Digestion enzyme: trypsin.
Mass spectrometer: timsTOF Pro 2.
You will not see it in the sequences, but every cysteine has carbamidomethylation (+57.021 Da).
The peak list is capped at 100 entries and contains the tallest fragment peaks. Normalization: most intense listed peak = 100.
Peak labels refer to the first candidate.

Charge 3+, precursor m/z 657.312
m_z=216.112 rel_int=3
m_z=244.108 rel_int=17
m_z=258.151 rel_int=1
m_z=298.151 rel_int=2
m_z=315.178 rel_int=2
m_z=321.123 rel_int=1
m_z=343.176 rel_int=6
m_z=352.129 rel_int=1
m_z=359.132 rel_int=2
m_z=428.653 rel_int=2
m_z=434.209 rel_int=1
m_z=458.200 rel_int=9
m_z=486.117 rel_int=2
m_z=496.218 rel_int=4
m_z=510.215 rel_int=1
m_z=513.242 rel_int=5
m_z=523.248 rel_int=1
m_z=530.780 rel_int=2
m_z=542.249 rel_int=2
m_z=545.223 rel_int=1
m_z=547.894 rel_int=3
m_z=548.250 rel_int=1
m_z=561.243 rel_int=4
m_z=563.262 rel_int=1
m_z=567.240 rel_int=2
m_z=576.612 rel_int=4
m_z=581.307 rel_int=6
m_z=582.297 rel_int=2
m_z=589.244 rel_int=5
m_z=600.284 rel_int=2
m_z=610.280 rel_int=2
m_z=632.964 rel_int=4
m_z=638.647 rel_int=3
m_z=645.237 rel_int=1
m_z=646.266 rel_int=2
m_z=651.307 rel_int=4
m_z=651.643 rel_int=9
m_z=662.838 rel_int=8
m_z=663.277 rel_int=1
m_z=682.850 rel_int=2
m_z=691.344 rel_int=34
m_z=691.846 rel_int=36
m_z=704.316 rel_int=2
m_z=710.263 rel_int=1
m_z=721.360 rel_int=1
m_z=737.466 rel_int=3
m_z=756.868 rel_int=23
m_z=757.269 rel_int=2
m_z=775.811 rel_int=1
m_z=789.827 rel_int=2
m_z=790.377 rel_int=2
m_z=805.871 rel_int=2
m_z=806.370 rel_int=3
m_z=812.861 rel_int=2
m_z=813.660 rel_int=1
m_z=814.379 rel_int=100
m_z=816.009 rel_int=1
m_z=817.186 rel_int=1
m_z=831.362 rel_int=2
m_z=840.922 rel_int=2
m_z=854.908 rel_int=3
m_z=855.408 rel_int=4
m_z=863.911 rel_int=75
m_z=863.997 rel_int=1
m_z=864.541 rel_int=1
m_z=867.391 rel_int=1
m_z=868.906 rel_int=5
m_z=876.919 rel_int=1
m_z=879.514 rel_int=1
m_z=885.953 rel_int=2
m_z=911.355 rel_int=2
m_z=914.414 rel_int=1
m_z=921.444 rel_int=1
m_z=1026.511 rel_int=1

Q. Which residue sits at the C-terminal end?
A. Arginine, R.

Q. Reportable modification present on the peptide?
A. None.

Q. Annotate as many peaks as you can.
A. 563.262 y(4), 530.780 y(8)++, 581.307 y(9)++ +T, 662.838 y(10)++ +Y, 691.344 y(11)++ +G, 756.868 y(12)++ +M, 814.379 y(13)++ +D, 863.911 y(14)++ +V, 244.108 b(2) +GW, 343.176 b(3) +V, 458.200 b(4) +D, 589.244 b(5) +M, 646.266 b(6) +G, 805.871 y(13)-NH3++, 854.908 y(14)-H2O++, 855.408 y(14)-NH3++, 216.112 a(2), 315.178 a(3), 651.307 prec-H2O+++, 651.643 prec-NH3+++, 691.846 y(11)++ M+1, 806.370 y(13)-NH3++ M+1

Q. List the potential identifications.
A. {"GWVDMGYTIVEREQMR": 0.99}

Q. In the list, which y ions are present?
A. y4, y8, y9, y10, y11, y12, y13 and y14.

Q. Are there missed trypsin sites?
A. 1; cleavage was missed after R12.

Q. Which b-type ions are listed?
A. b2, b3, b4, b5 and b6.